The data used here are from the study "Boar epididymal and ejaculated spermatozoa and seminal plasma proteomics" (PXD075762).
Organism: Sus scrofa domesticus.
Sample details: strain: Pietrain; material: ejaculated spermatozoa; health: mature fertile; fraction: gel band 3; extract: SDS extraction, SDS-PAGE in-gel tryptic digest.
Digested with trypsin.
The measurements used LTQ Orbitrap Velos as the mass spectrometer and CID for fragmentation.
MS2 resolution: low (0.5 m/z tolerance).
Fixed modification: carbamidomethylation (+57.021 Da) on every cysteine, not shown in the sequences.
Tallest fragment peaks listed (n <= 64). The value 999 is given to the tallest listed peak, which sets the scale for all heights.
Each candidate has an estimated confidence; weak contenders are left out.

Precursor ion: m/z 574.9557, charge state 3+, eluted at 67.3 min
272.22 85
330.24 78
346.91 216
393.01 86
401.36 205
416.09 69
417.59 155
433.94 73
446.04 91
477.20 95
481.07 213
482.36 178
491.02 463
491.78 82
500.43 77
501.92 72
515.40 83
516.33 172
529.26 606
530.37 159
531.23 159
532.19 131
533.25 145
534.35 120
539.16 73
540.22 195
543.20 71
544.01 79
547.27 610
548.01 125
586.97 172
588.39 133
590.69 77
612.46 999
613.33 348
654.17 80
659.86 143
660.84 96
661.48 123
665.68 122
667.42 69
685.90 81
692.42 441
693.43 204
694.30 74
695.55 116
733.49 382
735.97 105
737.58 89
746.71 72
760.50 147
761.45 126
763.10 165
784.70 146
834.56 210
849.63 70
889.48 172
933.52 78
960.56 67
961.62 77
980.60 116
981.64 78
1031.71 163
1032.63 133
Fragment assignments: 272.22 -> y2 +PR; 401.36 -> y3 +E; 529.26 -> y4 +Q; 692.42 -> y5 +Y; 346.91 -> y5++; 834.56 -> y7 +AA; 482.36 -> y8++ +E; 659.86 -> y11++ +QQV; 733.49 -> y12++ +F; 533.25 -> b5; 661.48 -> b6 +Q; 760.50 -> b7 +V; 889.48 -> b8 +E; 960.56 -> b9 +A; 481.07 -> b9++; 1031.71 -> b10 +A; 515.40 -> b5-H2O; 516.33 -> b10++ or b5-NH3; 530.37 -> y4 isotope; 693.43 -> y5 isotope; 1032.63 -> b10 isotope
Proposed sequence: GSLFQQVEAAYQEPR, 0.99
Modifications: none; Formula: C76H115N21O25; Theoretical neutral mass: 1721.8373 Da; Precursor error: +4.6 ppm; Share of listed intensity explained: 40%; Bond coverage: 11 of 14; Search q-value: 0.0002; From protein: Radial spoke head 6 homolog A (RSPH6A, A0A287AGL6); Protein positions: 134-148; Species: Sus scrofa